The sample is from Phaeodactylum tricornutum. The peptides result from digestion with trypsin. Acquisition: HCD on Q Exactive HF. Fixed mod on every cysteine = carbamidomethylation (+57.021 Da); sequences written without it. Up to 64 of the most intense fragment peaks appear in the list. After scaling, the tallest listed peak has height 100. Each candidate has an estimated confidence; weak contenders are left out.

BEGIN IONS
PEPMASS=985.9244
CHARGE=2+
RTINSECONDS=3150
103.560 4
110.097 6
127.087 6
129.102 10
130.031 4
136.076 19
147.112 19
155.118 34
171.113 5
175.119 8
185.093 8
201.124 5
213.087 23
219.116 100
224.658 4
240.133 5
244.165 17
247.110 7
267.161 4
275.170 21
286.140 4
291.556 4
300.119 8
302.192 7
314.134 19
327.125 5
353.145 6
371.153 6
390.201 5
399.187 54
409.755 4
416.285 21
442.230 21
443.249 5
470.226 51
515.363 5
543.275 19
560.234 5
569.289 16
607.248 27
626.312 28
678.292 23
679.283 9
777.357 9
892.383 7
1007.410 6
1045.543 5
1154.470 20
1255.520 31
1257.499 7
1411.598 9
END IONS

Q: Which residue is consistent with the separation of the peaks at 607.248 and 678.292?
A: Observed 71.044, residue mass 71.037, matched to alanine (A).

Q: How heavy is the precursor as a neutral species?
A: It comes to 1969.834 Da, via (m/z − 1.00728) × 2.

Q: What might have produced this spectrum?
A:
- M[+15.9949]VPDTGVTFDDVAGCDGAK: firm, 99%

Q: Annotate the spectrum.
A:
ion	m/z
y1	147.112
y3	275.170
y4	390.201
y6	607.248
y7	678.292
y8	777.357
y9	892.383
y10	1007.410
y11	1154.470
y12	1255.520
y14	1411.598
b2	247.110
b5	560.234
y1-H2O	129.102
y2-NH3	201.124
a2	219.116
int. DVA	286.140
int. PDT	314.134
int. PDTG	371.153
int. PDTGV	470.226

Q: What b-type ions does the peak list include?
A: b2 and b5.